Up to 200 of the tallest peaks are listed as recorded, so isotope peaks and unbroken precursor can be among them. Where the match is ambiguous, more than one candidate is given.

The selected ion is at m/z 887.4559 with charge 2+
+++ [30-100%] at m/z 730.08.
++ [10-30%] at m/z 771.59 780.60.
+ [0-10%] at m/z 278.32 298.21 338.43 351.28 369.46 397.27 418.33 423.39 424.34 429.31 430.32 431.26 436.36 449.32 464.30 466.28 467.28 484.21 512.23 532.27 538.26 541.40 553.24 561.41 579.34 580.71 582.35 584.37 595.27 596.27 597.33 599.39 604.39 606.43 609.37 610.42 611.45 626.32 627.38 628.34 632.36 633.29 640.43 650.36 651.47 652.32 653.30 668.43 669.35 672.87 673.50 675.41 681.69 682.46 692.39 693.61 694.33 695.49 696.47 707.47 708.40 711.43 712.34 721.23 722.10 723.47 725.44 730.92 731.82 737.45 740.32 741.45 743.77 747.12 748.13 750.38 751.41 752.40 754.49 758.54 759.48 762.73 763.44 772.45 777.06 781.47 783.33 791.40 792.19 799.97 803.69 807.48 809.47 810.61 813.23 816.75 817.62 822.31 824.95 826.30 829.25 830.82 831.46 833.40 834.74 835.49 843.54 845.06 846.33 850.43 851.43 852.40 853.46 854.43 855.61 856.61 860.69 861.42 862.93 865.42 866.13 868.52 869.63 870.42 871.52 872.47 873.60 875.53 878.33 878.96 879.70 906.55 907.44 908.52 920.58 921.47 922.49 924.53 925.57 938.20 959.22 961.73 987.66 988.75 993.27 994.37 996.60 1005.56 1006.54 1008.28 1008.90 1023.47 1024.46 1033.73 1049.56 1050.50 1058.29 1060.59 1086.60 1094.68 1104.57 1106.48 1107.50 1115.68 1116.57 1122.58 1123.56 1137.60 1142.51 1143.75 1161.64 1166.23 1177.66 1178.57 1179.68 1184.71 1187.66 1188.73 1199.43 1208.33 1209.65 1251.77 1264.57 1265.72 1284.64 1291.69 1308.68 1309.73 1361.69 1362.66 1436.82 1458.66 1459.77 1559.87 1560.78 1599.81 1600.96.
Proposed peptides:
1) ITTPPSAGQAVVGEQYR (99%)
Modifications: none | Elemental formula: C77H124N22O26 | Calculated monoisotopic mass: 1772.9057 Da | Explained intensity: 65% | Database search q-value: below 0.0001 | Order not fixed by the main ion series: I1-T2, P4-A7, G8-V11, G13-R17
Fragment ions:
652.32,y5
653.30,y5 isotope
730.08,y14²⁺
751.41,y6
752.40,y6 isotope
771.59,y15-H2O²⁺
780.60,y15²⁺
1106.48,y10
1107.50,y10 isotope
1122.58,b12
1123.56,b12 isotope

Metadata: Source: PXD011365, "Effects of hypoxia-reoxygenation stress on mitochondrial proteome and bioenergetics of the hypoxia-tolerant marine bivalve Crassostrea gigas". Sample source (organism): Magallana gigas. Experimental condition: material: gill mitochondria; extract: phosphoprotein-enriched mitochondrial proteins. Proteolysis: trypsin. MS2 resolution: low (0.5 m/z tolerance).